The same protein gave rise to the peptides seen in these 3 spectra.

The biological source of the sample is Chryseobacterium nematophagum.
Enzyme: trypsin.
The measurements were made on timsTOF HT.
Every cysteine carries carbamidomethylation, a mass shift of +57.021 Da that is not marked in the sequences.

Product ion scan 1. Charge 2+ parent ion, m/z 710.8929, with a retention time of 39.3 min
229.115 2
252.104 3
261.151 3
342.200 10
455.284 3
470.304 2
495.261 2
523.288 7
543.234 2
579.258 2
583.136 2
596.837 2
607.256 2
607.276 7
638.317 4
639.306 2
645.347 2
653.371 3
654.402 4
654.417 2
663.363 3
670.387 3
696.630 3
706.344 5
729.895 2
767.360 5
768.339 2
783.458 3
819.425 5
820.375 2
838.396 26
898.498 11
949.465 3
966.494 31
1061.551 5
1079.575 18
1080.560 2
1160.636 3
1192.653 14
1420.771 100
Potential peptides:
1. DLLLKAEDYVNK (confidence 99%)
Interpreted peaks: 229.115 = b(2); 261.151 = y(2); 342.200 = b(3); 455.284 = b(4); 523.288 = y(4); 596.837 = y(10)(2+); 638.317 = y(5); 653.371 = y(11)(2+); 654.417 = b(6); 767.360 = y(6); 783.458 = b(7); 820.375 = y(7)-H2O; 838.396 = y(7); 898.498 = b(8); 949.465 = y(8)-NH3; 966.494 = y(8); 1061.551 = b(9); 1079.575 = y(9); 1160.636 = b(10); 1192.653 = y(10); 1420.771 = p

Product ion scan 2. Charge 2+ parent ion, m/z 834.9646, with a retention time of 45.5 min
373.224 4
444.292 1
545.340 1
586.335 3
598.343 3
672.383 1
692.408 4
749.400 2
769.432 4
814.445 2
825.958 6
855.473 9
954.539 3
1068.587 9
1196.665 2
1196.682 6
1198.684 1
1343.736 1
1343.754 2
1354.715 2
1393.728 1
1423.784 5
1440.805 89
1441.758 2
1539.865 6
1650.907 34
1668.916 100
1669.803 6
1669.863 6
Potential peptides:
1. EVPFKNVYFTGIVR (confidence 99%)
Interpreted peaks: 373.224 = internal-PFK; 444.292 = y(4); 545.340 = y(5); 586.335 = internal-PFKNV; 672.383 = y(11)(2+); 692.408 = y(6); 749.400 = internal-PFKNVY; 814.445 = b(7); 825.958 = p-H2O(2+); 855.473 = y(7); 954.539 = y(8); 1068.587 = y(9); 1196.682 = y(10); 1343.754 = y(11); 1423.784 = y(12)-NH3; 1440.805 = y(12); 1539.865 = y(13); 1668.916 = p

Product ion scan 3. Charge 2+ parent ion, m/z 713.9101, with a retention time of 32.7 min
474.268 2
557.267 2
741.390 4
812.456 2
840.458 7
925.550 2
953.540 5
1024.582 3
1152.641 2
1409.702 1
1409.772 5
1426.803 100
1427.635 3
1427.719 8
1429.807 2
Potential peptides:
1. RGVEDALVIAQQK (confidence 99%)
Interpreted peaks: 474.268 = y(4); 557.267 = b(5); 741.390 = b(7); 840.458 = b(8); 925.550 = a(9); 953.540 = b(9); 1024.582 = b(10); 1152.641 = b(11); 1426.803 = p

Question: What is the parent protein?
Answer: Valine--tRNA ligase (valS, A0A3M7L923).

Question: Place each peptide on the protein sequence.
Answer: DLLLKAEDYVNK (328-339), EVPFKNVYFTGIVR (515-528), RGVEDALVIAQQK (704-716).

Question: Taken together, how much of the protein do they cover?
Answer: A total of 39 of 871 residues (4%).